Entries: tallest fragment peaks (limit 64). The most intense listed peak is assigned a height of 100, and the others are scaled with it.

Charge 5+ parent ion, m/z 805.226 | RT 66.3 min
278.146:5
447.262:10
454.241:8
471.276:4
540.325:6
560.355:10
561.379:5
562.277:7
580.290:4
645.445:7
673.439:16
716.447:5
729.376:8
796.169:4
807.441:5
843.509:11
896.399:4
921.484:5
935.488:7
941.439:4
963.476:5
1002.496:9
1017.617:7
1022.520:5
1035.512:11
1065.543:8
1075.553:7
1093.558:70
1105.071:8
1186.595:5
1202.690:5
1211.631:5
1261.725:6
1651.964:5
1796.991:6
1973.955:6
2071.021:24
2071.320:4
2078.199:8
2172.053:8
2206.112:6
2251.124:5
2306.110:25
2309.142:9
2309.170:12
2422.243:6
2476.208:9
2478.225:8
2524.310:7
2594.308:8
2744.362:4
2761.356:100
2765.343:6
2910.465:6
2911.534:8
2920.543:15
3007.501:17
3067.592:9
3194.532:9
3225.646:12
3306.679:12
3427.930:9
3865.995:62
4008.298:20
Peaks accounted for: 562.277: y4, 1093.558: y9, 729.376: y12²⁺, 1035.512: y18²⁺, 2761.356: y24, 1002.496: y26³⁺, 3306.679: y29, 3865.995: y34, 716.447: b7, 1017.617: b10, 1261.725: b12, 1075.553: b30³⁺, 2476.208: y21-H2O, 2744.362: y24-NH3, 2911.534: b27-H2O, 560.355: internal PVLHL, 673.439: internal PVLHLI
Peptide candidates:
1) GVPVLHLISTPFPAVWHTPADTEVNLHPPTVHNLC[Carbamidomethyl]R [0.90]
Modifications: carbamidomethylation on C35; Molecular formula: C184H281N51O49S; Monoisotopic mass: 4021.0785 Da; Intensity explained: 48%; Backbone bonds with an ion: 9 of 35; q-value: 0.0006; Observed mass: 4021.094 Da

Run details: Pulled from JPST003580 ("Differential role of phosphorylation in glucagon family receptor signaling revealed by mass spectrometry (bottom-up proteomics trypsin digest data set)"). The sample material stems from Homo sapiens. Sample details: strain: FreeStyle 293-F; material: cells; treatment: biotinylated GCGR agonist; dose: 1 µM; time: 10 min. Digestion protease: trypsin.